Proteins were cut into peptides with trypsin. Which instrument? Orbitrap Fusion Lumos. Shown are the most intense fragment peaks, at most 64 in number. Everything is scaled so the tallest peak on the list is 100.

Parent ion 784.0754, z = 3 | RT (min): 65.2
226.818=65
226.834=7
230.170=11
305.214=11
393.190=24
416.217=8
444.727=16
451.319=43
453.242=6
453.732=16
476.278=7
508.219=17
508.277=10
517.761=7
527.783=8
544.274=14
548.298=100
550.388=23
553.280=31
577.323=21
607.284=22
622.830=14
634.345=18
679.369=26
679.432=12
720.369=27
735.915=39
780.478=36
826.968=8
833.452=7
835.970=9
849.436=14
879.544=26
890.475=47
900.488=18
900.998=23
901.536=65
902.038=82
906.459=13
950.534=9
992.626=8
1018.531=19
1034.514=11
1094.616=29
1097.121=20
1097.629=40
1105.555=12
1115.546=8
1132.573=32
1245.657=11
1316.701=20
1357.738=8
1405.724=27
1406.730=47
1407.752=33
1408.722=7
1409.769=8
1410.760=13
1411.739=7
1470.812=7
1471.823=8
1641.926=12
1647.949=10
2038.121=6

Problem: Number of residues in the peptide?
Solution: A total of 21 residues.

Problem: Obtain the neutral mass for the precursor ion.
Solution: 2349.204 Da [(m/z − 1.00728) × 3].

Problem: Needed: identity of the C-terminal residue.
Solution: Arginine, i.e. R.

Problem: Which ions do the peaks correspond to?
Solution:
- 393.190: y3 +MSR
- 508.219: y4 +D
- 607.284: y5 +V
- 720.369: y6 +I
- 833.452: y7 +I
- 890.475: y8 +G
- 1018.531: y9 +Q
- 1132.573: y10 +N
- 1245.657: y11 +L
- 1316.701: y12 +A
- 476.278: b3 +(+304.21)-GGG
- 577.323: b4 +T
- 634.345: b5 +G
- 849.436: b7 +TN
- 906.459: b8 +G
- 1034.514: b9 +Q
- 1105.555: b10 +A
- 1115.546: y10-NH3
- 305.214: whole tag

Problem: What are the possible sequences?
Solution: (+304.21)-GGGTGTNGQALNQGIIVDMSR
Confidence: firm, 99%
Likely interfering peptide: (+304.21)-QDPVRDQTLIVTEVK(+304.21) (3+, m/z 783.79): y1 451.319, b2 548.298, y2 550.388, y3 679.432, y4 780.478, y5 879.544, y6 992.626, b9 1357.738, b10 1470.812